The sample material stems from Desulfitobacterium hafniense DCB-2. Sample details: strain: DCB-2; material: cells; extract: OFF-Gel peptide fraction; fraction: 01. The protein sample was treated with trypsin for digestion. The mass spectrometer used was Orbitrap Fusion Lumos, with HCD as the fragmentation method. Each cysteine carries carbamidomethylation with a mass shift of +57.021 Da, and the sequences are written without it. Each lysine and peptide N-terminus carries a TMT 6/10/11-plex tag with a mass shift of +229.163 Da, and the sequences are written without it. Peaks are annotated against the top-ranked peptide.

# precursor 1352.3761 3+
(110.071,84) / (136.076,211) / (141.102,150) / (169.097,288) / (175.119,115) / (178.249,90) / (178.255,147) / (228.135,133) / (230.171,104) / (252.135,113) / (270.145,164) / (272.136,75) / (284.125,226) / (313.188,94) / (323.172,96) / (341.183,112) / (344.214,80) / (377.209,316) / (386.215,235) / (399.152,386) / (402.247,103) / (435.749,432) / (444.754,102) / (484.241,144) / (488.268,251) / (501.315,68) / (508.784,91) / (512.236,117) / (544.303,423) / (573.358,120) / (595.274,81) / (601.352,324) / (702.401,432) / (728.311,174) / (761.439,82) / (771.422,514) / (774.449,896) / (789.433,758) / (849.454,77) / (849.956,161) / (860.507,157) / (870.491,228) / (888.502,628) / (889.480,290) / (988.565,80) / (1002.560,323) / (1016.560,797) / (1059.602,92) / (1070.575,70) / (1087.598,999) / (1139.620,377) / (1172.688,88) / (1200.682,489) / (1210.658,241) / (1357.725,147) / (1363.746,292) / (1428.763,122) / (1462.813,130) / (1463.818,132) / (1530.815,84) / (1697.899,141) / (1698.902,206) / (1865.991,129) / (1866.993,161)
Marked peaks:
mz,ion
175.119,y1
402.247,y3
501.315,y4
774.449,y7
889.480,y8
1002.560,y9
1139.620,y10
1210.658,y11
1357.725,y12
1428.763,y13
1697.899,y16
849.454,y16 2+
1865.991,y18
344.214,b1
488.268,b3
601.352,b4
702.401,b5
789.433,b6
888.502,b7
1016.560,b8
1087.598,b9
1200.682,b10
1363.746,b11
1462.813,b12
272.136,y2-NH3
771.422,b6-H2O
870.491,b7-H2O
1070.575,b9-NH3
573.358,a4
761.439,a6
860.507,a7
988.565,a8
1059.602,a9
1172.688,a10
141.102,int PA-CO
169.097,int PA
228.135,int VQ
252.135,int PAT-H2O
270.145,int PAT
284.125,int PAD
313.188,int QAI
341.183,int APAT
399.152,int PADD
512.236,int PADDL
110.071,immonium H
136.076,immonium Y
230.171,tag ion
1463.818,b12 isotope
1698.902,y16 isotope
1866.993,y18 isotope
Top hit: NGSITSVQAIYVPADDLTDPAPATAFAHLDATTVLNR
Match confidence: very high, 99%
Competing matches: none in contention
Chemical formula: C176[13C]4H285N46[15N]O59
Calculated mass: 4054.0850 Da
Mass error: +5.3 ppm
Matched intensity: 83%
Cleavages seen: 23 of 36
From protein: ATP synthase subunit beta (atpD, B8FZ34)
Protein positions: 291-327
Order not fixed by the main ion series: G2-S3, P13-D19, P20-A21, P22-T24, A31-T33, L35-N36